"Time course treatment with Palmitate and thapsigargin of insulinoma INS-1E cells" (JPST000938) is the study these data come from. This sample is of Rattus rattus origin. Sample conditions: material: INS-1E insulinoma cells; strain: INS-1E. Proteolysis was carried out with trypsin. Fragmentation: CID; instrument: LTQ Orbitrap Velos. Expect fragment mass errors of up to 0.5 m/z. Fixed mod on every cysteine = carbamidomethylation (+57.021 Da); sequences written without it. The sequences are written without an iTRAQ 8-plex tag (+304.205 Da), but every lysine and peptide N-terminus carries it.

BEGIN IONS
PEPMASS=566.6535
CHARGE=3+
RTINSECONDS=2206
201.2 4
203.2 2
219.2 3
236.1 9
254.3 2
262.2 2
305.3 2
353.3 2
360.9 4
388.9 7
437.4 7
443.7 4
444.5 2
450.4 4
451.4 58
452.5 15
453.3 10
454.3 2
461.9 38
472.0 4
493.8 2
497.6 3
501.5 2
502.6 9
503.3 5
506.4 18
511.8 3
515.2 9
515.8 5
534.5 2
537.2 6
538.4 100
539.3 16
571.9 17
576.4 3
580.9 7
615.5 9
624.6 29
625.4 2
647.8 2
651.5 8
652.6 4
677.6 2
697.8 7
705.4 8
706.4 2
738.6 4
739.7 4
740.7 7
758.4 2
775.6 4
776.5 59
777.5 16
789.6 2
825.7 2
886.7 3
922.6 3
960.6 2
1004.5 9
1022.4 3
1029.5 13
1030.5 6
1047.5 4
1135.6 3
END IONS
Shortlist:
#1 GVDEAPSSISK, probability 0.99
Modified residues: only the fixed ones
Molecular formula: C59[13C]14H124N18[15N]2O25
Theoretical neutral mass: 1696.9457 Da
Share of listed intensity explained: 75%
Stretches of unproven order: G1-D3
Labelled peaks:
451.4: y1
538.4: y2
651.5: y3
738.6: y4
922.6: y6
461.9: y6++
497.6: y7++
576.4: b3
705.4: b4
776.5: b5
388.9: b5++
437.4: b6++
960.6: b7
1047.5: b8
580.9: b9++
624.6: b10++
1029.5: b8-H2O
515.2: b8-H2O++
571.9: b9-H2O++
615.5: b10-H2O++
452.5: y1 iso1
539.3: y2 iso1
652.6: y3 iso1
706.4: b4 iso1
777.5: b5 iso1
1030.5: b8-H2O iso1